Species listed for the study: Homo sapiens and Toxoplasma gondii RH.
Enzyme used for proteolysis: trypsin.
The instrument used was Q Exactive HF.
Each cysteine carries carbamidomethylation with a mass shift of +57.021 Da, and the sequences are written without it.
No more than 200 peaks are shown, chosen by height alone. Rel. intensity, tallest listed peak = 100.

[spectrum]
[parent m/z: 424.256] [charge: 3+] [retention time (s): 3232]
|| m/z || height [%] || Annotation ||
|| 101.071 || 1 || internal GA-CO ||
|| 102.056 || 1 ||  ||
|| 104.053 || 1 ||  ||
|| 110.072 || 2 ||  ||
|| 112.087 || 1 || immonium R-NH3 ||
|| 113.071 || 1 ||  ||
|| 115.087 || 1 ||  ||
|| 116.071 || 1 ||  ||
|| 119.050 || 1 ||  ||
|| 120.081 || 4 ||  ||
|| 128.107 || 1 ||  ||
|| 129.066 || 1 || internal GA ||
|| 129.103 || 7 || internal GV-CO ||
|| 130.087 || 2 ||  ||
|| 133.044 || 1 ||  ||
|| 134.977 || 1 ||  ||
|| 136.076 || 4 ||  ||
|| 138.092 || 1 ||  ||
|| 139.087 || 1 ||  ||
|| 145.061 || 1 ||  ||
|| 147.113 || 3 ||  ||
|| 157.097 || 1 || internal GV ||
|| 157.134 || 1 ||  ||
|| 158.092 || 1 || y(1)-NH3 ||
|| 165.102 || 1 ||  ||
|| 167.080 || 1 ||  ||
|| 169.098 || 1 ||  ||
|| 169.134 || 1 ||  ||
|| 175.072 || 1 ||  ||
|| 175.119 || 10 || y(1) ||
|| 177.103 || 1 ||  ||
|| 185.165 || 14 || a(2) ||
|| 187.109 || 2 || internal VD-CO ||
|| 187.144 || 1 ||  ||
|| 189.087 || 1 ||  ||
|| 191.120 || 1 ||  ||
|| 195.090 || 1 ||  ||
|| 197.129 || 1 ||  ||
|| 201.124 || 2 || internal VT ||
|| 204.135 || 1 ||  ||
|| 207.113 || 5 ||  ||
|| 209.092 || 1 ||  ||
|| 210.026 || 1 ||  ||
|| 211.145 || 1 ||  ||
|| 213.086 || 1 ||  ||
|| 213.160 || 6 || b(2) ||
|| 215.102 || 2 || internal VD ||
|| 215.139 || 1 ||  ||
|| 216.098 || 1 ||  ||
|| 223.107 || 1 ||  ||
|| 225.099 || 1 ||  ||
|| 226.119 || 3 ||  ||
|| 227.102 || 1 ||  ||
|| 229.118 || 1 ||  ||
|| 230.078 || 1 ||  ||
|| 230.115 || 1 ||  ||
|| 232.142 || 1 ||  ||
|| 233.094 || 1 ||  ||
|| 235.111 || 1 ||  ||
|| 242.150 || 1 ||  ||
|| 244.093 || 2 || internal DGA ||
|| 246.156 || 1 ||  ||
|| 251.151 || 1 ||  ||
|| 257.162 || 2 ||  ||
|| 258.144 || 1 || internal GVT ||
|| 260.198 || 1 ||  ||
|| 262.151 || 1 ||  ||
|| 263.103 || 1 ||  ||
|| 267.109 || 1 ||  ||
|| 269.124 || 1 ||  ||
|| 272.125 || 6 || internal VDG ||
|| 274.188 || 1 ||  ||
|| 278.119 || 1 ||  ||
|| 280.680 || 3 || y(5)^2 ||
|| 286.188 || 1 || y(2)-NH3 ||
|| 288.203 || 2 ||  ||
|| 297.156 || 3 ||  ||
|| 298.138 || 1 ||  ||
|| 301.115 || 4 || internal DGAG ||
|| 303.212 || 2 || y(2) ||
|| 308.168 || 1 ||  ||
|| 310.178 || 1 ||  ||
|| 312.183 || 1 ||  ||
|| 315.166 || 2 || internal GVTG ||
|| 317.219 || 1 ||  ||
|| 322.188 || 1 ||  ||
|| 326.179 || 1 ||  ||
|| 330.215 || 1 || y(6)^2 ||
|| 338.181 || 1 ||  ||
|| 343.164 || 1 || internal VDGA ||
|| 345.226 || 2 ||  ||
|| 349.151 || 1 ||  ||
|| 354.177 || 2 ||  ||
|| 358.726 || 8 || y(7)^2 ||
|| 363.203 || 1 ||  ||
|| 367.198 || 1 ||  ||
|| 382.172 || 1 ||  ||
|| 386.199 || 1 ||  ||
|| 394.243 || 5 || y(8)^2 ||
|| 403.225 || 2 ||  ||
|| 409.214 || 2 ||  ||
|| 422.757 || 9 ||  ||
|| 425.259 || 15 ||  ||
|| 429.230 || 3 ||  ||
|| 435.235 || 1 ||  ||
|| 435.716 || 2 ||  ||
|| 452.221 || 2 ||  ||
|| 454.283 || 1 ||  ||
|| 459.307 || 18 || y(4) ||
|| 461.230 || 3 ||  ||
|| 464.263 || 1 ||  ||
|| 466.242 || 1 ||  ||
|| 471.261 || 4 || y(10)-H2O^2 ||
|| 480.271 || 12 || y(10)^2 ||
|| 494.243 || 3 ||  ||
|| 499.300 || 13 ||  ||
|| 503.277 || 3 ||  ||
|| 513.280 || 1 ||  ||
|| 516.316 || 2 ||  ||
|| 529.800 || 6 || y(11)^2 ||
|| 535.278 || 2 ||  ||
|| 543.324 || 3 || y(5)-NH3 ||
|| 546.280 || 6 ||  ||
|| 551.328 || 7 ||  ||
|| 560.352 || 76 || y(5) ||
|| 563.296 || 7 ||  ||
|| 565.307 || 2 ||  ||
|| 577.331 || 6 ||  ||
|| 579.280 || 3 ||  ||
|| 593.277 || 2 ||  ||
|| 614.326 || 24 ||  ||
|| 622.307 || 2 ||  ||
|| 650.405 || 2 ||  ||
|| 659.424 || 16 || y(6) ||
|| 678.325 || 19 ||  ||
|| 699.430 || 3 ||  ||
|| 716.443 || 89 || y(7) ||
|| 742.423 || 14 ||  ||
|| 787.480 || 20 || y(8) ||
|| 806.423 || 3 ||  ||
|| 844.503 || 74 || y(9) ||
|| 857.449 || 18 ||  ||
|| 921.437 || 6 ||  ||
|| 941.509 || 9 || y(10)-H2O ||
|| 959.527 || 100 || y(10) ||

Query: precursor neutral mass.
Subtract 1.00728 from the m/z and multiply the result by 3: 1269.746 Da.

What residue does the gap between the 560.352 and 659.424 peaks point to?
With a residue mass of 99.068, valine (V) matches the gap of 99.072.

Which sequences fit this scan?
VLVDGAGVTGVKR
Certainty: 0.99

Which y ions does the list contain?
y1, y2, y4, y5, y6, y7, y8, y9, y10 and y11.

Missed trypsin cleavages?
1: after K12.

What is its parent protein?
60S ribosomal protein L14, putative (BN1205_085820, A0A0F7V4A2, Toxoplasma gondii), residues 37 to 49.

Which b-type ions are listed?
b2.